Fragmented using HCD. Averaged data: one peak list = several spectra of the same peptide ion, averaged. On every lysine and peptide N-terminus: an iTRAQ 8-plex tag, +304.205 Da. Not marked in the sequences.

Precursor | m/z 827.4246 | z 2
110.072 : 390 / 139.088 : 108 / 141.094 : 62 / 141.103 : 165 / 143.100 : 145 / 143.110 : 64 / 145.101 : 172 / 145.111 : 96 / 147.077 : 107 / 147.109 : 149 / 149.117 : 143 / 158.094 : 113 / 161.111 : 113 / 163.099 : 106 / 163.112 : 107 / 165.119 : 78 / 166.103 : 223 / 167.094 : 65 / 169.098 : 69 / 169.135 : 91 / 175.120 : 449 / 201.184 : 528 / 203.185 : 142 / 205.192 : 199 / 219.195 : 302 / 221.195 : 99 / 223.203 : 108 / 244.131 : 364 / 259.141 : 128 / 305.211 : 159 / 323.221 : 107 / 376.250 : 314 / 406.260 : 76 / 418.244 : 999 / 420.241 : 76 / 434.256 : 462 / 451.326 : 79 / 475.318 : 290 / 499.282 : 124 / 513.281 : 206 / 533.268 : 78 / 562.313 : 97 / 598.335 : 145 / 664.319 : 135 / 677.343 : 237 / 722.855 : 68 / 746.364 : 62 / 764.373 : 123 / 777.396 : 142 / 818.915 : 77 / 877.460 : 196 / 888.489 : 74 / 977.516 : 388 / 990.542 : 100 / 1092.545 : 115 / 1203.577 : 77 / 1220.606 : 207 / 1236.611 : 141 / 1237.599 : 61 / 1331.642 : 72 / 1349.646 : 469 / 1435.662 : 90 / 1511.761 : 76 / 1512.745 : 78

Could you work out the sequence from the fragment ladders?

A precursor at m/z 827.4246 with charge 2+ means a neutral mass of 1652.835 Da.

Reading the y ions from the C-terminus, with water plus a proton (19.018) as the start:
y1 175.120: +156.102 = R
y? 418.244: +243.124 = a gap that may be R + S (this step gives no order)
y? 533.268: +115.024 = D
y? 664.319: +131.051 = M
y? 777.396: +113.077 = L/I
y? 977.516: +200.120 = a gap that may be L/I + S, or T + V (this step gives no order)
y? 1092.545: +115.029 = D
y? 1220.606: +128.061 = Q
MH+ minus the last y ion: 433.24 = E with the terminal +304.21

b series (read from the N-terminus; start 1.007, a proton):
b1 434.256: +433.249 = E with the terminal +304.21
b2 562.313: +128.057 = Q
b3 677.343: +115.030 = D
b4 764.373: +87.030 = S
b5 877.460: +113.087 = L/I
b6 990.542: +113.082 = L/I
b8 1236.611: +246.069 = a gap that may be D + M (this step gives no order)

Combined: EQDSLLMD<243.124>R. These steps give only the mass of each gap. Leu and Ile weigh the same, so both are written L.

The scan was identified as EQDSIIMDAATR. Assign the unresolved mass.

- AAT: calculated 243.122, observed 243.124
Peptide mass: 1652.835 Da (calculated).

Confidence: near certain
Assignments: 158.094 [y_1-NH3+], 175.120 [y_1+], 244.131 [internal-AAT], 259.141 [y_2-NH3+], 305.211 [tag ion], 406.260 [a_1+], 418.244 [y_4+], 434.256 [b_1+], 533.268 [y_5+], 562.313 [b_2+], 664.319 [y_6+], 677.343 [b_3+], 746.364 [b_4-H2O+], 764.373 [b_4+], 777.396 [y_7+], 818.915 [p-NH3++], 877.460 [b_5+], 977.516 [y_9+], 990.542 [b_6+], 1092.545 [y_10+], 1203.577 [y_11-NH3+], 1220.606 [y_11+], 1236.611 [b_8+], 1237.599 [b_8+ iso1]